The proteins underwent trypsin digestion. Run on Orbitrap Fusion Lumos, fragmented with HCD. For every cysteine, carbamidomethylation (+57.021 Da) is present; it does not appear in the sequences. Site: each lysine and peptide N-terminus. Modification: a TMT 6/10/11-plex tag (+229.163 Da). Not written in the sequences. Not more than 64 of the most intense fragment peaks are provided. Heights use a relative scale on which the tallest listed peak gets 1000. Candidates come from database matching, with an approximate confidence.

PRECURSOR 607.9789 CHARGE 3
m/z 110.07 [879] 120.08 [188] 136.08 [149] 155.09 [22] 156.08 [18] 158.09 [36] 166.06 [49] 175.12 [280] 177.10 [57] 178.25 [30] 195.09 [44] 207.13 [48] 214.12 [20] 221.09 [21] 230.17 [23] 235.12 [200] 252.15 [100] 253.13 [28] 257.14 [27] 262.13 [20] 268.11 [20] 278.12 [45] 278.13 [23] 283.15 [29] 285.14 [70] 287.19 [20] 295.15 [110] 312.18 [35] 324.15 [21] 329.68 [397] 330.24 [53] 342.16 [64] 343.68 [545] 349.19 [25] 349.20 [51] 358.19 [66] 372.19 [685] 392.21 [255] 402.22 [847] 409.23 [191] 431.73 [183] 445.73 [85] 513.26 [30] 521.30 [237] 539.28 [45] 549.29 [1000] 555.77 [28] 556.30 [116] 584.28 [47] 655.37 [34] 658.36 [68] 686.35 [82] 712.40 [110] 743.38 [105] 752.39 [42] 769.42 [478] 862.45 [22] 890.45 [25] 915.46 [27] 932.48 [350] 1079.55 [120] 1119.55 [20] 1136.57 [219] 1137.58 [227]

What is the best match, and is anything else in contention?
GDFHGFYGGVFPHR
Conf.: secure, 99%
Competing matches: none in contention

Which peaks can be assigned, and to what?
H immonium (110.07); F immonium (120.08); Y immonium (136.08); y1-NH3 (158.09); y1 (175.12); internal-HG (195.09); internal-PH-CO (207.13); internal-GGV (214.12); internal-YG (221.09); intact tag (230.17); internal-PH (235.12); internal-FH-CO (257.14); internal-YGG (278.12); internal-FH (285.14); b1 (287.19); y2-NH3 (295.15); y2 (312.18); internal-FHG (342.16); b4++ (343.68); b5++ (372.19); y3-NH3 (392.21); b2 (402.22); y3 (409.23); b6++ (445.73); a3 (521.30); y4-NH3 (539.28); b3 (549.29); b8++ (555.77); y4 (556.30); b9++ (584.28); y5 (655.37); a4 (658.36); b4 (686.35); y6 (712.40); b5 (743.38); y7-NH3 (752.39); y7 (769.42); a6 (862.45); b6 (890.45); y8-NH3 (915.46); y8 (932.48); y9 (1079.55); y10-NH3 (1119.55); y10 (1136.57); y10 isotope (1137.58)

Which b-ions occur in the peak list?
b1, b2, b3, b4, b5, b6, b8 and b9.

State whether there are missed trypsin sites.
No site was missed.